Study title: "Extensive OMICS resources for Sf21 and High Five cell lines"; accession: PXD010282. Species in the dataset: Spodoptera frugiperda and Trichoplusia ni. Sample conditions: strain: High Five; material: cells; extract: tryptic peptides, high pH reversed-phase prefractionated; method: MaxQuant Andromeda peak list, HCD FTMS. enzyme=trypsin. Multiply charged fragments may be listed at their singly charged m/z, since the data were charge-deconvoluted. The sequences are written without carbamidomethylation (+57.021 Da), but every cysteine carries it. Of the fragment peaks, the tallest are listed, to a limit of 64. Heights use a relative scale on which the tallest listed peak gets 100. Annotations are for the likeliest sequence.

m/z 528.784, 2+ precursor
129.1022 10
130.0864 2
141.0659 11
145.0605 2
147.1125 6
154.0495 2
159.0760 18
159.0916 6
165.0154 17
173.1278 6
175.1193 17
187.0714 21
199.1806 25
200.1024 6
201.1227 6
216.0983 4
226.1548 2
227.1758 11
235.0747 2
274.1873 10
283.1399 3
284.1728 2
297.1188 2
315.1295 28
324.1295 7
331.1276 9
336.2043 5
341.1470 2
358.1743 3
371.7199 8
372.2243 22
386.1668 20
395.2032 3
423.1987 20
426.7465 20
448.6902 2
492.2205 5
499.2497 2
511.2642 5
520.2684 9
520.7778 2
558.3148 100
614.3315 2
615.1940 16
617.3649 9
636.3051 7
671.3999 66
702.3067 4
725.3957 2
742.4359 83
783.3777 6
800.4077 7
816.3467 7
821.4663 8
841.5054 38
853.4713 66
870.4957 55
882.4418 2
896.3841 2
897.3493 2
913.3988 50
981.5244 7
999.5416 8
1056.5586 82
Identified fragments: 175.1193 (y_1 +R), 274.1873 (y_2 +V), 558.3148 (y_4 +HF), 671.3999 (y_5 +L), 336.2043 (y_5++), 742.4359 (y_6 +A), 371.7199 (y_6++), 870.4957 (y_7 +Q), 999.5416 (y_8 +E), 187.0714 (b_2 +GE), 315.1295 (b_3 +Q), 386.1668 (b_4 +A), 499.2497 (b_5 +L), 636.3051 (b_6 +H), 783.3777 (b_7 +F), 882.4418 (b_8 +V), 853.4713 (y_7-NH3), 981.5244 (y_8-H2O), 297.1188 (b_3-H2O), 159.0760 (a_2), 358.1743 (a_4), 520.2684 (precursor-NH3++), 1056.5586 (precursor), 200.1024 (internal QA)
Best hit: GEQALHFVR - 99%
Molecular formula: C47H73N15O13
Bonds covered: 8 of 8
Protein: Alanyl-tRNA editing protein Aarsd1 (LOC113498042, A0A7E5VZF1)
Position in protein: 75-83
Species: Trichoplusia ni
Precursor neutral mass: 1055.553 Da
Residues the ladder does not order: none